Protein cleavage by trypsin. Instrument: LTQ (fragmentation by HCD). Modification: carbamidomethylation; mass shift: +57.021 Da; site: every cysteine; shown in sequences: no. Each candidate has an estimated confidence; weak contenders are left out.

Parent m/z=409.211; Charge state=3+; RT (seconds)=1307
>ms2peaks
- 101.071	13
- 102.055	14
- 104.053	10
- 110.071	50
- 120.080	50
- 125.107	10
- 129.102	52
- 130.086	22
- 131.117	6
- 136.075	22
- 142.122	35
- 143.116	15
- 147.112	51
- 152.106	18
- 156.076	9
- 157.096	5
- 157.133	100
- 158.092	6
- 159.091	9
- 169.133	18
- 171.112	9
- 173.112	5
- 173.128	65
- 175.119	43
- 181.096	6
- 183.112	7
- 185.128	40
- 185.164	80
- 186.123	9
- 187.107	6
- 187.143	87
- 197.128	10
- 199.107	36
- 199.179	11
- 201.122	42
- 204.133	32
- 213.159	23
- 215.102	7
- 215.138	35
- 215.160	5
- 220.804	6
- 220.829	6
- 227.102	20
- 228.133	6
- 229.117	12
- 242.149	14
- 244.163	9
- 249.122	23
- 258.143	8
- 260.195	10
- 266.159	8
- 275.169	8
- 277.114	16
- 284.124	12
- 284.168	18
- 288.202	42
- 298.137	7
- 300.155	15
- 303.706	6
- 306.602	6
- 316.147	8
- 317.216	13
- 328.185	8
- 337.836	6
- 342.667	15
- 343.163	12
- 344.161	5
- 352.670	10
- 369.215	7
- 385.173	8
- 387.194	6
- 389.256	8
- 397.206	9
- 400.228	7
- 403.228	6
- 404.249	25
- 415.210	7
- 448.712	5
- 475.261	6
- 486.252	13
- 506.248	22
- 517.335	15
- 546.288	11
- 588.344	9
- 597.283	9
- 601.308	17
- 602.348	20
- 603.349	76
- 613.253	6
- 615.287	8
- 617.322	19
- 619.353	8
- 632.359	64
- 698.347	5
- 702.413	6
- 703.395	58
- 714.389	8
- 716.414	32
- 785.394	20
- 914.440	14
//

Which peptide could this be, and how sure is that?
LTPEGLEAMHK (near certain, 99%)

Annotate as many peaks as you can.
a2 187.143
y1-H2O 129.102
y1 147.112
imm. H 110.071
b2 215.138
y1-NH3 130.086
y9++ 506.248
y7 785.394
y2 284.168
y8 914.440
imm. E 102.055
y4 486.252
imm. M 104.053
b2-H2O 197.128
y5-H2O 597.283
y5 615.287
y2-H2O 266.159
y3 415.210
y9+++ 337.836
y8-H2O++ 448.712